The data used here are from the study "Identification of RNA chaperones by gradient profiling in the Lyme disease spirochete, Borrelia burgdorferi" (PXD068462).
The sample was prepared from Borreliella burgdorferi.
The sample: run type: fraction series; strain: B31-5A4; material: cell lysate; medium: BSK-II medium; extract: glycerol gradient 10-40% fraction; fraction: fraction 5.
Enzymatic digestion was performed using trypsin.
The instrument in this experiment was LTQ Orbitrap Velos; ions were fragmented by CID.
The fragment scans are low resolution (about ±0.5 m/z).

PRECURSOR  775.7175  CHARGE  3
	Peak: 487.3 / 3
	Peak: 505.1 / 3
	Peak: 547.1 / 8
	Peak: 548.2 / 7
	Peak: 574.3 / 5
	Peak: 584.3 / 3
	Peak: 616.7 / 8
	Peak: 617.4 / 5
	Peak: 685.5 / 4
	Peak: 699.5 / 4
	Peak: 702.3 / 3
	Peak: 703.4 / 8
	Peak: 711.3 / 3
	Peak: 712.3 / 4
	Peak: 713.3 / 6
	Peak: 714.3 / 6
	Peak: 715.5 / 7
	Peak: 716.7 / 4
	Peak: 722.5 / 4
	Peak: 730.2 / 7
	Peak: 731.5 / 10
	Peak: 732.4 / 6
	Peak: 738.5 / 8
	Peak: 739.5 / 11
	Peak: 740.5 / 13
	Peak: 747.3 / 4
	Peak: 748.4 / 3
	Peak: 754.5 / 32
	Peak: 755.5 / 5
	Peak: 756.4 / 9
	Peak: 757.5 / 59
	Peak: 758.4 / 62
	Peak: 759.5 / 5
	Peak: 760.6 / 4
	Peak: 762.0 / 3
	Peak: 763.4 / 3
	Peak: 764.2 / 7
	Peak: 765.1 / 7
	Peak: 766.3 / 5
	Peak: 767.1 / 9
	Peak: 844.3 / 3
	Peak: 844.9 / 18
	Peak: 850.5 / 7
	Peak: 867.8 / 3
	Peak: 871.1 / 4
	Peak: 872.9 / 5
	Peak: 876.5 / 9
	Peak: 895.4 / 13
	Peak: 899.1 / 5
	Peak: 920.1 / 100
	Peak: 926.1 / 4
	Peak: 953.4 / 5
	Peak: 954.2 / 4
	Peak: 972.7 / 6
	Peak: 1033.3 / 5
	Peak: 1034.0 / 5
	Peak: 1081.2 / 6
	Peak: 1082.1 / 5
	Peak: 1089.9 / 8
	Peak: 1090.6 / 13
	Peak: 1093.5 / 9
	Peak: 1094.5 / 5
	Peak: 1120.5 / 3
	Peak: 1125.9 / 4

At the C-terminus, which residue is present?
Lysine, K.

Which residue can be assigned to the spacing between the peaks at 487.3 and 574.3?
The spacing comes out at 87.0. That corresponds to serine (S), residue mass 87.0.

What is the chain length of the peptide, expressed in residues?
The peptide has 19 residues.

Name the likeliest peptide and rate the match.
1. HSIFVYEENINEFESNLLK	very high

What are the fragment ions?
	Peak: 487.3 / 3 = y4
	Peak: 505.1 / 3 = unassigned
	Peak: 547.1 / 8 = unassigned
	Peak: 548.2 / 7 = unassigned
	Peak: 574.3 / 5 = y5
	Peak: 584.3 / 3 = b5
	Peak: 616.7 / 8 = unassigned
	Peak: 617.4 / 5 = unassigned
	Peak: 685.5 / 4 = unassigned
	Peak: 699.5 / 4 = unassigned
	Peak: 702.3 / 3 = unassigned
	Peak: 703.4 / 8 = y6
	Peak: 711.3 / 3 = unassigned
	Peak: 712.3 / 4 = unassigned
	Peak: 713.3 / 6 = unassigned
	Peak: 714.3 / 6 = unassigned
	Peak: 715.5 / 7 = unassigned
	Peak: 716.7 / 4 = unassigned
	Peak: 722.5 / 4 = unassigned
	Peak: 730.2 / 7 = unassigned
	Peak: 731.5 / 10 = unassigned
	Peak: 732.4 / 6 = unassigned
	Peak: 738.5 / 8 = b12++
	Peak: 739.5 / 11 = unassigned
	Peak: 740.5 / 13 = unassigned
	Peak: 747.3 / 4 = unassigned
	Peak: 748.4 / 3 = unassigned
	Peak: 754.5 / 32 = unassigned
	Peak: 755.5 / 5 = unassigned
	Peak: 756.4 / 9 = unassigned
	Peak: 757.5 / 59 = unassigned
	Peak: 758.4 / 62 = unassigned
	Peak: 759.5 / 5 = unassigned
	Peak: 760.6 / 4 = unassigned
	Peak: 762.0 / 3 = unassigned
	Peak: 763.4 / 3 = unassigned
	Peak: 764.2 / 7 = unassigned
	Peak: 765.1 / 7 = unassigned
	Peak: 766.3 / 5 = unassigned
	Peak: 767.1 / 9 = unassigned
	Peak: 844.3 / 3 = unassigned
	Peak: 844.9 / 18 = unassigned
	Peak: 850.5 / 7 = y7
	Peak: 867.8 / 3 = unassigned
	Peak: 871.1 / 4 = unassigned
	Peak: 872.9 / 5 = unassigned
	Peak: 876.5 / 9 = b7 or b14++
	Peak: 895.4 / 13 = unassigned
	Peak: 899.1 / 5 = unassigned
	Peak: 920.1 / 100 = b15++
	Peak: 926.1 / 4 = unassigned
	Peak: 953.4 / 5 = unassigned
	Peak: 954.2 / 4 = unassigned
	Peak: 972.7 / 6 = unassigned
	Peak: 1033.3 / 5 = unassigned
	Peak: 1034.0 / 5 = unassigned
	Peak: 1081.2 / 6 = unassigned
	Peak: 1082.1 / 5 = unassigned
	Peak: 1089.9 / 8 = unassigned
	Peak: 1090.6 / 13 = unassigned
	Peak: 1093.5 / 9 = y9
	Peak: 1094.5 / 5 = unassigned
	Peak: 1120.5 / 3 = unassigned
	Peak: 1125.9 / 4 = unassigned

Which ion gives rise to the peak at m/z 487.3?
For m/z 487.3, the assignment is y4: the last 4 residues (NLLK), charge 1+.

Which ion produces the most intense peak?
m/z: 920.1 | Ion: b15++ | Description: the first 15 residues (HSIFVYEENINEFES), charge 2+

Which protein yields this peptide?
Transcriptional/translational repressor BpuR (bpuR, O51076), residues 50 to 68.